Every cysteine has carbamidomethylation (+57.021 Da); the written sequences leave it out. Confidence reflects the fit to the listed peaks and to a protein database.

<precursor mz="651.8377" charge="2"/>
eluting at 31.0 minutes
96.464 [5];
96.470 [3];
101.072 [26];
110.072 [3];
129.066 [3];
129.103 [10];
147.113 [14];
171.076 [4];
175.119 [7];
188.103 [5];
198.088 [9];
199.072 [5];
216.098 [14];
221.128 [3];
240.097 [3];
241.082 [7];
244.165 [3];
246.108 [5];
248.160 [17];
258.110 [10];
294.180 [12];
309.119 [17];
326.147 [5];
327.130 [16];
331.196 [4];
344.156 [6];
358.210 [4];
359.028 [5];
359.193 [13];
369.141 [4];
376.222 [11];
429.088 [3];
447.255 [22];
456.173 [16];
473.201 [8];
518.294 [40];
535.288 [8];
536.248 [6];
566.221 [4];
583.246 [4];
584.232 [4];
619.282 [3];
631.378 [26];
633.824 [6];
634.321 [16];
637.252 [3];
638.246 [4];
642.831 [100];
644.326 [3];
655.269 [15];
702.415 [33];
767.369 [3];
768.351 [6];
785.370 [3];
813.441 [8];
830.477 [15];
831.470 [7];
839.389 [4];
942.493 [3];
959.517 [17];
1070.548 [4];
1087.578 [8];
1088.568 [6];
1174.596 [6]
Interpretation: QSQEQALAAQTK (firm)
PTMs: none
Matched intensity: 78%
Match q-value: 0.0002
From protein: Myo-5 (WBGene00118520, A0A2A6CAB1)
Location: 13-24
Taxon: Pristionchus pacificus
Residues the ladder does not order: none
Annotation: precursor-H2O++ at 642.831, y5 at 518.294, y7 at 702.415, y6 at 631.378, a1 at 101.072, y4 at 447.255, y2 at 248.160, y9 at 959.517, b4-NH3 at 456.173, b3-NH3 at 327.130, y8 at 830.477, b6-NH3 at 655.269, b2 at 216.098, y1 at 147.113, y3-NH3 at 359.193, y3 at 376.222, int(QE) at 258.110, y1-H2O at 129.103, b2-H2O at 198.088, y10 at 1087.578, y10-H2O++ at 535.288, b4 at 473.201, y8-NH3 at 813.441, y11 at 1174.596, b3 at 344.156, b7-NH3 at 768.351, a2 at 188.103, b2-NH3 at 199.072, b3-H2O at 326.147, b5-H2O at 583.246, y3-H2O at 358.210, b5-NH3 at 584.232, b8-NH3 at 839.389, y10-NH3 at 1070.548, int(QE-H2O) at 240.097, b7-H2O at 767.369, b7 at 785.370, y9-NH3 at 942.493

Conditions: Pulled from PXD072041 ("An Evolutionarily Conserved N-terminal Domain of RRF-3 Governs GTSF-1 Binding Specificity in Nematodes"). Species in the dataset: Caenorhabditis briggsae and Pristionchus pacificus. Conditions of this sample: material: whole animals (gravid adults); genotype: wild type; treatment: IgG control (rabbit IgG); time: adult; extract: immunoprecipitation. The digest was prepared with trypsin. The measurements used Q Exactive Plus as the mass spectrometer and HCD for fragmentation.